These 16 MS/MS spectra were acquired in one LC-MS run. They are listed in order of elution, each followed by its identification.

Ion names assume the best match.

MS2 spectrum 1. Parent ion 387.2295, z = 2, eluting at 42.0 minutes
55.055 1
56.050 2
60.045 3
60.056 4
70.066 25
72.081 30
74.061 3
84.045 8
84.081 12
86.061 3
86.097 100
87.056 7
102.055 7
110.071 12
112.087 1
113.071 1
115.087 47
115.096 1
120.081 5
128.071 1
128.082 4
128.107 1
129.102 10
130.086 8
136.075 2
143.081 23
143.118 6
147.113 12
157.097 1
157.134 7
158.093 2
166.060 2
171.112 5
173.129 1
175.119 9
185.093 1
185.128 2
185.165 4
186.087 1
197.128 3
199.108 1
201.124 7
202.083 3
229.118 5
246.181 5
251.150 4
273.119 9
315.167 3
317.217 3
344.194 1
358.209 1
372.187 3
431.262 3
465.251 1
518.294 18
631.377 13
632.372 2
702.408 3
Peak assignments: 147.113 y1, 246.181 y2, 317.217 y3, 431.262 y4, 518.294 y5, 631.377 y6, 702.408 y7, 143.081 b2, 129.102 y1-H2O, 130.086 y1-NH3, 115.087 a2, 143.118 AV-CO internal, 157.134 AL-CO internal, 158.093 NA-CO internal, 171.112 AV internal, 173.129 LS-CO internal, 185.128 AL internal, 186.087 NA internal, 201.124 LS internal, 202.083 SN internal, 273.119 SNA internal, 315.167 LSN internal, 372.187 SNAV internal, 60.045 S immonium, 72.081 V immonium, 84.081 K-NH3 immonium, 86.097 L/I immonium, 87.056 N immonium
Top candidate: AALSNAVK (99%)
Bonds covered: 7 of 7; Stretches of unproven order: none

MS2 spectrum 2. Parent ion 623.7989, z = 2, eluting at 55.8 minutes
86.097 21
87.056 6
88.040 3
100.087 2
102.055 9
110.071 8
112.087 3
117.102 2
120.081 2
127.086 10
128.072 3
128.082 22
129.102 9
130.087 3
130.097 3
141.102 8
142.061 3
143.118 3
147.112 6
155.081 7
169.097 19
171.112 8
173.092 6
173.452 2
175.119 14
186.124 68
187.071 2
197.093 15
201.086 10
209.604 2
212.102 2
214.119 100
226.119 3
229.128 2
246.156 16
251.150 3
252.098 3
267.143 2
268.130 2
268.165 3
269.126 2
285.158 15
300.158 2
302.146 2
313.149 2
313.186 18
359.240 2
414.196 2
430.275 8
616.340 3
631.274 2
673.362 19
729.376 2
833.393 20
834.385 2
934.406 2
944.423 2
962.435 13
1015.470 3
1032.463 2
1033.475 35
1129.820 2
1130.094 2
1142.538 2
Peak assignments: 175.119 y1, 246.156 y2, 359.240 y3, 430.275 y4, 616.340 y6, 673.362 y7, 833.393 y8, 962.435 y9, 1033.475 y10, 214.119 b2, 285.158 b3, 414.196 b4, 229.128 y2-NH3, 300.158 y6-NH3²⁺, 944.423 y9-H2O, 1015.470 y10-H2O, 197.093 b2-NH3, 267.143 b3-H2O, 268.130 b3-NH3, 87.056 a1, 186.124 a2, 143.118 VA-CO internal, 171.112 VA internal, 173.092 AE-CO internal, 187.071 GE internal, 201.086 AE internal, 86.097 L/I immonium, 102.055 E immonium, 112.087 R-NH3 immonium
Top candidate: NVAEC[Carbamidomethyl]GGEALAR (99%)
Bonds covered: 9 of 11; Stretches of unproven order: N1-V2, G7-E8

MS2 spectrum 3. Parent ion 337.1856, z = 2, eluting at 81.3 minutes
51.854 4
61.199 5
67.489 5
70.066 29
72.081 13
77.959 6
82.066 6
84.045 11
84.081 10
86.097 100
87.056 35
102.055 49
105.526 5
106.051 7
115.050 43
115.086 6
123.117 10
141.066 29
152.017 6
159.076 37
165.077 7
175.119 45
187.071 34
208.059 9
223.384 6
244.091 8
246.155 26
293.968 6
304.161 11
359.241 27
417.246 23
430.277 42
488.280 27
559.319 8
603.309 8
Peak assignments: 175.119 y1, 246.155 y2, 359.241 y3, 430.277 y4, 559.319 y5, 115.050 b2, 244.091 b3, 87.056 a2, 159.076 GE-CO internal, 187.071 GE internal, 84.045 E-H2O immonium, 86.097 L/I immonium, 102.055 E immonium
Top candidate: GGEALAR (98%)
Bonds covered: 5 of 6; Stretches of unproven order: none

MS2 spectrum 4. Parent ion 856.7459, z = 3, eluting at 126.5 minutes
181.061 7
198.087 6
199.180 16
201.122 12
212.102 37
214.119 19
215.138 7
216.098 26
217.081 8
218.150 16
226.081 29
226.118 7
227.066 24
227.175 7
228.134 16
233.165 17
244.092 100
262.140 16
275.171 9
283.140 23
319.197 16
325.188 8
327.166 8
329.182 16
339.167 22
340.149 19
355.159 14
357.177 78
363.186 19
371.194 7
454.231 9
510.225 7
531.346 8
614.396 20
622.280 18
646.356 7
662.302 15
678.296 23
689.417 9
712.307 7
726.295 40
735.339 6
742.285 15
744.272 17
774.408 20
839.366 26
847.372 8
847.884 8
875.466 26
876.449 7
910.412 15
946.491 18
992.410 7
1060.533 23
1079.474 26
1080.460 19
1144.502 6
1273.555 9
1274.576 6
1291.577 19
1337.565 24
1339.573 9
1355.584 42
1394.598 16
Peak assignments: 646.356 y5, 774.408 y6, 875.466 y7, 946.491 y8, 1060.533 y9, 1079.474 b9, 1394.598 b12
Top candidate: EALRDTYDDLSDLNATQQETLR selected as M+1 (90%)
Bonds covered: 7 of 21; Stretches of unproven order: E1-D9, L10-D12, Q18-R22

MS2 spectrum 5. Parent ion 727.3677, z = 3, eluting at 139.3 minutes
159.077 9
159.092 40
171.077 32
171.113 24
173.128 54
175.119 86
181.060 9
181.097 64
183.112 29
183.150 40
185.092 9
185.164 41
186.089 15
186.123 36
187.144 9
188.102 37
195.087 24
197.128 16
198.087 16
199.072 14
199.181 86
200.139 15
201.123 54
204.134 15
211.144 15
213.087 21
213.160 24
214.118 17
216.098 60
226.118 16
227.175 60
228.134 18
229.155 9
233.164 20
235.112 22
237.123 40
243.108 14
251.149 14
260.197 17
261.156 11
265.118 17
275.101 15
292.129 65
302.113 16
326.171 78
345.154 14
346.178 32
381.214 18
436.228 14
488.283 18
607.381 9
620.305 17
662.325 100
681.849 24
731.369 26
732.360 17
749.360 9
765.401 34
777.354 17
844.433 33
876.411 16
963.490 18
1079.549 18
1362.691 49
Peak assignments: 260.197 y2, 204.134 y3²⁺, 607.381 y5, 1362.691 y12, 681.849 y12²⁺, 844.433 y15²⁺, 201.123 b2, 183.112 b2-H2O, 346.178 b3-H2O, 173.128 a2
Top candidate: VTYQPLDPDANDKDLSFIK selected as M+1 (85%); anything else (15%)
Bonds covered: 6 of 18; Stretches of unproven order: V1-T2, Y3-Q4, P5-D7, P8-D14, L15-S16, I18-K19

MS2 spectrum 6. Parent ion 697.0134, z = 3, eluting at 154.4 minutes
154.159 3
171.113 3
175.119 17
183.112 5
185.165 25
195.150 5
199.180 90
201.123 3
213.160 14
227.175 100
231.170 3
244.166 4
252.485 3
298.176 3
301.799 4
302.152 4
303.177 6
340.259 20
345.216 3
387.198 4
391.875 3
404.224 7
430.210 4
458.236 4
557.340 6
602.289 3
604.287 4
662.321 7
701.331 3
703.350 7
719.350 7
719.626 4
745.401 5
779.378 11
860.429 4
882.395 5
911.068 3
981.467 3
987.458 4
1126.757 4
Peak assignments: 175.119 y1, 557.340 y5, 745.401 y7, 860.429 y8, 779.378 y14²⁺, 987.458 y18²⁺, 171.113 b2, 302.152 b3
Top candidate: LGMLDPDELDKDGMPLTAR selected as M+2 (90%)
Bonds covered: 8 of 18; Stretches of unproven order: L4-D5, P6-K11, G13-M14, P15-A18

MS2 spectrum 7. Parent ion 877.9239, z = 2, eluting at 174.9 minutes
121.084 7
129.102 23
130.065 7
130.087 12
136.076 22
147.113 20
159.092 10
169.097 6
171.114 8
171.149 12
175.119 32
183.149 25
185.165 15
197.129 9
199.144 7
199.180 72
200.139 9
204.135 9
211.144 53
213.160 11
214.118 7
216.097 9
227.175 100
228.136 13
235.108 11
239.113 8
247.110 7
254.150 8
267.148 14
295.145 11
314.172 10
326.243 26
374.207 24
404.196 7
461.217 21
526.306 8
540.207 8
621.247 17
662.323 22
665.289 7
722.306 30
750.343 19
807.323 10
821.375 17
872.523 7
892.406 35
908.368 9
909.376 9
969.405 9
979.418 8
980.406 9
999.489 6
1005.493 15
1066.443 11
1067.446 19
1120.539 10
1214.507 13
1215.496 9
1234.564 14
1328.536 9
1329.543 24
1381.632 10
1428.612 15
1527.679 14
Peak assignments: 175.119 y1, 665.289 y5, 722.306 y6, 821.375 y7, 892.406 y8, 1005.493 y9, 1234.564 y11, 1381.632 y12, 211.144 b2, 374.207 b3, 750.343 b6, 1527.679 y13-NH3, 183.149 a2, 228.136 AVG internal, 540.207 YFND internal, 136.076 Y immonium
Top candidate: [Delta:H(2)C(2)]-LAYFNDIAVGAVC[Carbamidomethyl]C[Carbamidomethyl]R (85%); anything else (15%)
Bonds covered: 9 of 14; Stretches of unproven order: L1-A2, N5-D6, A11-C14

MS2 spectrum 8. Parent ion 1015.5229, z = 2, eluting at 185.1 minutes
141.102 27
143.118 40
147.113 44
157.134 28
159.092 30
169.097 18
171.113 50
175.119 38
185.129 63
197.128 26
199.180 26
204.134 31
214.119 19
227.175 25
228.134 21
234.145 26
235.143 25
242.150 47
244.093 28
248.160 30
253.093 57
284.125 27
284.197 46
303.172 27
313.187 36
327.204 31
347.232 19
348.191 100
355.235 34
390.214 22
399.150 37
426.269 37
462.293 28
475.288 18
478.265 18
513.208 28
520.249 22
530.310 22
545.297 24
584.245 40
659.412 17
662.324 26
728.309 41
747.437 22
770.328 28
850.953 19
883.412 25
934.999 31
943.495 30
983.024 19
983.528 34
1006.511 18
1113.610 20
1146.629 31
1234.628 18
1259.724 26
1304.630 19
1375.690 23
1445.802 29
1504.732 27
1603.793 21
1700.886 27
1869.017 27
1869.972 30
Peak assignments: 147.113 y1, 248.160 y2, 462.293 y4, 1146.629 y10, 1259.724 y11, 1445.802 y12, 253.093 b2, 513.208 b4, 584.245 b5, 770.328 b6, 883.412 b7, 520.249 b5-CH4SO, 983.024 parent-CH4SO²⁺, 1006.511 parent-NH3²⁺, 355.235 LQL internal, 159.092 W immonium, 983.528 parent-CH4SO²⁺ 13C
Top candidate: HDM[Oxidation]LAWINESLQLTLTK selected as M+1 (99%)
Bonds covered: 8 of 16; Stretches of unproven order: H1-D2, M3-L4, N8-L13, T14-L15

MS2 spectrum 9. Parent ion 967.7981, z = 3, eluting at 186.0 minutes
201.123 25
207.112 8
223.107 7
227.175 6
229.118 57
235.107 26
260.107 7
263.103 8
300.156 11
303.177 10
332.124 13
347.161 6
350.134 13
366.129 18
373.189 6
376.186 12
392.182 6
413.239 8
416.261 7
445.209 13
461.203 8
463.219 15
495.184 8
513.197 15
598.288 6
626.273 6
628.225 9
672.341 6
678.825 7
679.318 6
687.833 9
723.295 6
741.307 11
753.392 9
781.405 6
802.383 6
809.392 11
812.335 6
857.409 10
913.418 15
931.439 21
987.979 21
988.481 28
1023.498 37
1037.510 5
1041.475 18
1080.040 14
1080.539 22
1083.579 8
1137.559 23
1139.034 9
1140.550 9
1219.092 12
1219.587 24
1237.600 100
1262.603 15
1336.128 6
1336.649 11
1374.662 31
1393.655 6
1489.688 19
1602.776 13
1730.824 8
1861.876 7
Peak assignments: 303.177 y2, 416.261 y3, 753.392 y6, 913.418 y7, 1041.475 y8, 1140.550 y9, 1237.600 y10, 1374.662 y11, 687.833 y11²⁺, 1489.688 y12, 1602.776 y13, 1730.824 y14, 1861.876 y15, 931.439 y15²⁺, 987.979 y16²⁺, 1023.498 y17²⁺, 1080.040 y18²⁺, 1137.559 y19²⁺, 1219.092 y20²⁺, 1262.603 y21²⁺, 1336.128 y22²⁺, 1393.655 y23²⁺, 229.118 b2, 376.186 b3, 463.219 b4, 626.273 b5, 741.307 b6, 1219.587 y10-H2O, 678.825 y11-H2O²⁺, 679.318 y11-NH3²⁺, 857.409 y14-NH3²⁺, 445.209 b4-H2O, 723.295 b6-H2O, 201.123 a2, 598.288 a5, 207.112 FS-CO internal, 235.107 FS internal, 260.107 MQ internal, 263.103 DF internal, 300.156 DIA internal, 332.124 DFS-H2O internal, 350.134 DFS internal, 366.129 SYD internal, 373.189 LMQ internal, 392.182 YDI internal, 413.239 DIAL internal, 513.197 DFSY internal, 988.481 y16²⁺ 13C, 1080.539 y18²⁺ 13C
Top candidate: IDFSYDIALMQLDHPVQC[Carbamidomethyl]SSYIQR selected as M+2 (99%)
Bonds covered: 20 of 23; Stretches of unproven order: S19-Y21, Q23-R24

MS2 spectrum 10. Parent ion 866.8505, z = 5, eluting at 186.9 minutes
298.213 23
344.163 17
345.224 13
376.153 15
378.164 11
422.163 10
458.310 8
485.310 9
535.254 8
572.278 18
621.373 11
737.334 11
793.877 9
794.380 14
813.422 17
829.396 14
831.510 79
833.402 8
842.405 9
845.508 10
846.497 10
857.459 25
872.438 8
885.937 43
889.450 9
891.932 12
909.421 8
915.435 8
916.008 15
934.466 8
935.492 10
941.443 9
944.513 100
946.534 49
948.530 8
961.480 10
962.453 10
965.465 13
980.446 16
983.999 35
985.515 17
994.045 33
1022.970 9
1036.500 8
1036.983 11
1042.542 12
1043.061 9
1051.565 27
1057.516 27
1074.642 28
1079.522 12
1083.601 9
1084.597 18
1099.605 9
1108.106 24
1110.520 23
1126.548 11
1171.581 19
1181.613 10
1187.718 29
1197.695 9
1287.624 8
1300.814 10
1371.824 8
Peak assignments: 345.224 y3, 458.310 y4, 621.373 y5, 831.510 y7, 946.534 y8, 1074.642 y9, 1187.718 y10, 1300.814 y11, 1371.824 y12, 916.008 y16²⁺, 944.513 y17²⁺, 994.045 y18²⁺, 1051.565 y19²⁺, 1108.106 y20²⁺, 1181.613 y21²⁺, 298.213 b3, 829.396 b15²⁺, 885.937 b16²⁺, 934.466 b17²⁺, 983.999 b18²⁺, 1057.516 b19²⁺, 1171.581 b21²⁺, 1043.061 y19-NH3²⁺, 344.163 PVM[Oxidation] internal, 376.153 M[Oxidation]LD internal, 572.278 PVM[Oxidation]LD internal
Top candidate: LALYTAC[Carbamidomethyl]GGVKPHEC[Carbamidomethyl]LPVM[Oxidation]LDVGTDNEALLKDPLYIGLR selected as M+2 (99%)
Bonds covered: 19 of 38; Stretches of unproven order: L1-L3, Y4-C15, T24-E27, P33-L34, G37-R39

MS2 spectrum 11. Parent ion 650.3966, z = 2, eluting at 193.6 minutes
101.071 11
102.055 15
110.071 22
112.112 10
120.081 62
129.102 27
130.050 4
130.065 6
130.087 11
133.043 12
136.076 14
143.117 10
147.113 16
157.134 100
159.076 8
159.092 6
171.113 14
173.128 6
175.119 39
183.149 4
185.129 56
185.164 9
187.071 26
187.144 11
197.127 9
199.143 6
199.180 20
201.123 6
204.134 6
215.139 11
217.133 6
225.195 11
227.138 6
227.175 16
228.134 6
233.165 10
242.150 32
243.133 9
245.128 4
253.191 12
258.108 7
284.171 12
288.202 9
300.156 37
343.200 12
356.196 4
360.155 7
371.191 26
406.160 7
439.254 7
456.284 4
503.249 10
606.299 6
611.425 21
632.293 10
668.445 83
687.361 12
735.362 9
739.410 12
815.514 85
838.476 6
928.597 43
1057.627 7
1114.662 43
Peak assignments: 175.119 y1, 288.202 y2, 611.425 y5, 668.445 y6, 815.514 y7, 928.597 y8, 1114.662 y10, 185.129 b2, 242.150 b3, 371.191 b4, 157.134 a2, 343.200 a4, 143.117 LG-CO internal, 159.076 GE-CO internal, 171.113 LG internal, 187.071 GE internal, 199.180 LL-CO internal, 215.139 EL-CO internal, 227.175 LL internal, 243.133 EL internal, 300.156 LGE internal, 102.055 E immonium, 120.081 F immonium
Top candidate: ALGELFGPLLLR selected as M+1 (99%)
Bonds covered: 8 of 11; Stretches of unproven order: A1-L2, P8-L10

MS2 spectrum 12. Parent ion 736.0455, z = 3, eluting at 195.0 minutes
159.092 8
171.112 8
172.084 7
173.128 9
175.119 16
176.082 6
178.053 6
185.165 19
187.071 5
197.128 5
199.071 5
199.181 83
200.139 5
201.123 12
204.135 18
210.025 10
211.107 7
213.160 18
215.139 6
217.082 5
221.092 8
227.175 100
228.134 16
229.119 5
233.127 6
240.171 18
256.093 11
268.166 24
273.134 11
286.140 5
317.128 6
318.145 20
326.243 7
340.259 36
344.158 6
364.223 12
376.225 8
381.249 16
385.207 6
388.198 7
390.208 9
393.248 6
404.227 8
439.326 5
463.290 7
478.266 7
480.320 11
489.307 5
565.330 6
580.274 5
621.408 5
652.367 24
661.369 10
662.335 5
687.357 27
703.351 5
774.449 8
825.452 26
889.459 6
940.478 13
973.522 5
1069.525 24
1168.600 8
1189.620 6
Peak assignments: 393.248 y3, 197.128 y3²⁺, 565.330 y5, 825.452 y7, 940.478 y8, 1069.525 y9, 1168.600 y10, 268.166 b2, 381.249 b3, 480.320 b4, 652.367 b6, 376.225 y3-NH3, 404.227 y7-H2O²⁺, 364.223 b3-NH3, 463.290 b4-NH3, 240.171 a2, 286.140 GDI internal, 326.243 ILV internal, 385.207 LVGD internal, 580.274 PYTAF internal
Top candidate: [Delta:H(2)C(2)]-QILVGDIGDTVEDPYTAFVK (85%); anything else (15%)
Bonds covered: 10 of 19; Stretches of unproven order: Q1-I2, G5-D6, I7-T10, P14-Y15, T16-A17, F18-K20

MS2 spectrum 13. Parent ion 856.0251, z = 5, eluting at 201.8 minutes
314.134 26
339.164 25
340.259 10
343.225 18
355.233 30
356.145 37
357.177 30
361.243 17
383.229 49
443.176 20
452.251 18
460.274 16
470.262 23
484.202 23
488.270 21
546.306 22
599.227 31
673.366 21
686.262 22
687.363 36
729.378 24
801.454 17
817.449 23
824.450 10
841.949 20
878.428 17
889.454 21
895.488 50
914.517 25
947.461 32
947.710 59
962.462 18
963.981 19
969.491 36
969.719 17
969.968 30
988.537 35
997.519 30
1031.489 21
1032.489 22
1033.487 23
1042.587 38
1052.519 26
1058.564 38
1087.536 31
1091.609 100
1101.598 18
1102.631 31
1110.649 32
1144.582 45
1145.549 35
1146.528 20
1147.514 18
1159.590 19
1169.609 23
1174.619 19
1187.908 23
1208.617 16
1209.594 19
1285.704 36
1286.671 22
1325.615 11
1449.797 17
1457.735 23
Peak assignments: 361.243 y3, 824.450 y7, 895.488 y8, 1091.609 y10, 546.306 y10²⁺, 1285.704 y12, 841.949 y15²⁺, 963.981 y17²⁺, 1144.582 y20²⁺, 1208.617 y21²⁺, 488.270 b5, 1457.735 y25-NH3²⁺, 383.229 b4-H2O, 470.262 b5-H2O, 1325.615 b13-H2O, 460.274 a5, 314.134 SPE internal, 356.145 PEE internal, 443.176 SPEE internal, 484.202 PEEQ internal, 599.227 PEEQD internal, 686.262 PEEQDS internal
Top candidate: SISLSPEEQDSLGTWDLKDFVEDFHLGHPVASTQFLTK selected as M+2 (90%)
Bonds covered: 10 of 37; Stretches of unproven order: S1-S5, P6-L17, D19-V21, E22-D23, F24-L26, G27-H28, P29-V30, S32-F35, L36-K38

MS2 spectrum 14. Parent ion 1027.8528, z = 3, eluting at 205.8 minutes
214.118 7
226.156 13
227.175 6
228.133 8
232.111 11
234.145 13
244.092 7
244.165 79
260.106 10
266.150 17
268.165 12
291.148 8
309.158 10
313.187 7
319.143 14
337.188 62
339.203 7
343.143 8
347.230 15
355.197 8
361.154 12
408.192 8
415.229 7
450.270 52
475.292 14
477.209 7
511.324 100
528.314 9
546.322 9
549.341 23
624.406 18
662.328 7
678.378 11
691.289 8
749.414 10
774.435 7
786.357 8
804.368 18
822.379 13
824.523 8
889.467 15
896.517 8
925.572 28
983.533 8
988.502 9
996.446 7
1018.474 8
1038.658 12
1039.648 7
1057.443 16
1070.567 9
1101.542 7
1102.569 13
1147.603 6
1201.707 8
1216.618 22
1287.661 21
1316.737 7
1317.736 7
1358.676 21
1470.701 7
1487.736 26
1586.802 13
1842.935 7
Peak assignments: 244.165 y2, 511.324 y5, 624.406 y6, 824.523 y8, 925.572 y9, 1038.658 y10, 1201.707 y11, 1316.737 y12, 260.106 b2, 361.154 b3, 822.379 b8, 226.156 y2-H2O, 343.143 b3-H2O, 691.289 b7-H2O, 804.368 b8-H2O, 1101.542 b11-H2O, 232.111 a2, 268.165 LPG internal, 355.197 GSLP internal, 1317.736 y12 13C
Top candidate: C[Carbamidomethyl]VTFGGSLPSISDQADQDYITSLLPGLPK selected as M+2 (90%)
Bonds covered: 11 of 28; Stretches of unproven order: C1-V2, F4-L8, P9-Q17, S22-L23, P25-L27, P28-K29

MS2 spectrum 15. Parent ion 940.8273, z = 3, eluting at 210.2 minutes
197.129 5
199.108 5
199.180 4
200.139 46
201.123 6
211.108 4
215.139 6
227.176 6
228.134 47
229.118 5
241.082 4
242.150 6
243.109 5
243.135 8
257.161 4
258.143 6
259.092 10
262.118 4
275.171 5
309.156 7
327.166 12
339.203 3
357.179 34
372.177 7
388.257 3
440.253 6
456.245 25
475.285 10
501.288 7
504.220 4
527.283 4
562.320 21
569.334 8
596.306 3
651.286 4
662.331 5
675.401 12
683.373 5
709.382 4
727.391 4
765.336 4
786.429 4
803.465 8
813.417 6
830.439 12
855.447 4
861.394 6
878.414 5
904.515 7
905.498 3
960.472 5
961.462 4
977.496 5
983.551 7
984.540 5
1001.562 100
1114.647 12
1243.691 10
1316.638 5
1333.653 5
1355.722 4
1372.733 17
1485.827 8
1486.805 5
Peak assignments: 275.171 y2, 388.257 y3, 475.285 y4, 562.320 y5, 675.401 y6, 803.465 y7, 904.515 y8, 1001.562 y9, 501.288 y9²⁺, 1114.647 y10, 1243.691 y11, 1372.733 y12, 1485.827 y13, 228.134 b2, 357.179 b3, 456.245 b4, 569.334 b5, 683.373 b6, 830.439 b7, 977.496 b8, 1333.653 b11, 257.161 y2-H2O, 258.143 y2-NH3, 786.429 y7-NH3, 983.551 y9-H2O, 984.540 y9-NH3, 1355.722 y12-NH3, 855.447 y15-H2O²⁺, 211.108 b2-NH3, 813.417 b7-NH3, 960.472 b8-NH3, 1316.638 b11-NH3, 200.139 a2, 199.108 PT internal, 201.123 IS internal, 215.139 IE-CO internal, 229.118 EV internal, 241.082 EE-H2O internal, 242.150 QI internal, 243.109 NQ internal, 243.135 IE internal, 259.092 EE internal, 262.118 NF internal, 309.156 PTQ-H2O internal, 327.166 PTQ internal, 372.177 IEE internal, 440.253 LPTQ internal, 504.220 FNNQ internal, 527.283 PTQIS internal
Top candidate: NIEVLNFFNNQIEELPTQISSLQK selected as M+2 (98%)
Bonds covered: 19 of 23; Stretches of unproven order: N1-I2, N9-Q11, Q23-K24

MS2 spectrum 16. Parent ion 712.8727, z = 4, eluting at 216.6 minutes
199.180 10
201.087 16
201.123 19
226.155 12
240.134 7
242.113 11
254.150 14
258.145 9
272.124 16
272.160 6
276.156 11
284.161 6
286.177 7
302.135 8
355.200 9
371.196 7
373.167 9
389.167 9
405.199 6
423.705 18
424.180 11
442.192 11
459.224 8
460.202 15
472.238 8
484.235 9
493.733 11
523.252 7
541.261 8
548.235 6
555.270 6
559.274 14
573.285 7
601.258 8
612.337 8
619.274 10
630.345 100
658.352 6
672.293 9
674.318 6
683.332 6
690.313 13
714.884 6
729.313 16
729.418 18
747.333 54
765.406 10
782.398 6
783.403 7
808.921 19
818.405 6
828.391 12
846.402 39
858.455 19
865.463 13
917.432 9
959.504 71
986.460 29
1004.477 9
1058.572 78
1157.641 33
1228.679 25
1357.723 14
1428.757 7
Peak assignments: 276.156 y2, 405.199 y3, 630.345 y5, 729.418 y6, 858.455 y7, 959.504 y8, 1058.572 y9, 1157.641 y10, 1228.679 y11, 1357.723 y12, 1428.757 y13, 714.884 y13²⁺, 765.406 y14²⁺, 808.921 y15²⁺, 865.463 y16²⁺, 286.177 b3, 548.235 b5, 619.274 b6, 690.313 b7, 747.333 b8, 846.402 b9, 917.432 b10, 1004.477 b11, 258.145 y2-H2O, 612.337 y5-H2O, 601.258 b6-H2O, 683.332 b8-CH4SO, 782.398 b9-CH4SO, 828.391 b9-H2O, 986.460 b11-H2O, 818.405 a9, 201.087 AE internal, 201.123 SL internal, 226.155 PK internal, 254.150 ASL-H2O internal, 272.124 AEA internal, 272.160 ASL internal, 302.135 TAE internal, 355.200 PKE internal, 389.167 STAE internal, 783.403 b9-CH4SO 13C
Top candidate: TALM[Oxidation]DAAGVASLLSTAEAVVTEVPKEEK selected as M+2 (99%)
Bonds covered: 22 of 27; Stretches of unproven order: T1-L3, M4-D5, P24-K25, E27-K28

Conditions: Sample source (organism): Taeniopygia guttata. Sample details: run type: fraction series; extract: RIPA buffer protein extract, SDS-PAGE in-gel tryptic digest. The peptides result from digestion with trypsin. These are HCD spectra acquired on Q Exactive.